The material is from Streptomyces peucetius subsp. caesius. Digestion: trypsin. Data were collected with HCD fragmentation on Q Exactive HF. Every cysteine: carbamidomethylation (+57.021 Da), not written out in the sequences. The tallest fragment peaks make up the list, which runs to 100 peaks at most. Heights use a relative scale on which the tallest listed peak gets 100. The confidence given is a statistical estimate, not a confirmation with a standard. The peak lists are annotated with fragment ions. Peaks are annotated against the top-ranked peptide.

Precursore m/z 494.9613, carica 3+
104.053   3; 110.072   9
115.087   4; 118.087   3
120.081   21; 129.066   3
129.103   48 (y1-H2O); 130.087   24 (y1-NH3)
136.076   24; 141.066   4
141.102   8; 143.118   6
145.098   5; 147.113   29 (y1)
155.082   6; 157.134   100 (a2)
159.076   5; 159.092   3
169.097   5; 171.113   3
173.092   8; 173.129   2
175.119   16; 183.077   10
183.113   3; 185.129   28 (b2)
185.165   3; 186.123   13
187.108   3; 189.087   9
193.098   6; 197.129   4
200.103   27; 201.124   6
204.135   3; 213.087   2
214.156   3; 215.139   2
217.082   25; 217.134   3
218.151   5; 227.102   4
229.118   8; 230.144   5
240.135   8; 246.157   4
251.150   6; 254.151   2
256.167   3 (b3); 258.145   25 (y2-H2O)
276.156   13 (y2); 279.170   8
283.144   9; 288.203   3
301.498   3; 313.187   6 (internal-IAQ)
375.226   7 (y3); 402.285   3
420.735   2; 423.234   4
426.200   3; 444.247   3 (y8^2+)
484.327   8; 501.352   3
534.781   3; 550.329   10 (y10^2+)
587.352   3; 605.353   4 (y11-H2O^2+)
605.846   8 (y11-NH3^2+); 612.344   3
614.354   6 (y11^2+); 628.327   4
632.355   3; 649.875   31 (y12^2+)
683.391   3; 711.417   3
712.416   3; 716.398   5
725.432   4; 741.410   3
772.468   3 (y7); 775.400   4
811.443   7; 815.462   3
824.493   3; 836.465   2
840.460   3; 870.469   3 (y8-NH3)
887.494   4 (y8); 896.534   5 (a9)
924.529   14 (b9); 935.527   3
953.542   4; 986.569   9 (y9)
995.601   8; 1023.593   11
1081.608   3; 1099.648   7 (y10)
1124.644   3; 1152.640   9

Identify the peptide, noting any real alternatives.
AIAQIVDRGALVEK (confidence 99%)

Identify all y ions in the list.
y1, y2, y3, y7, y8, y9, y10, y11 and y12.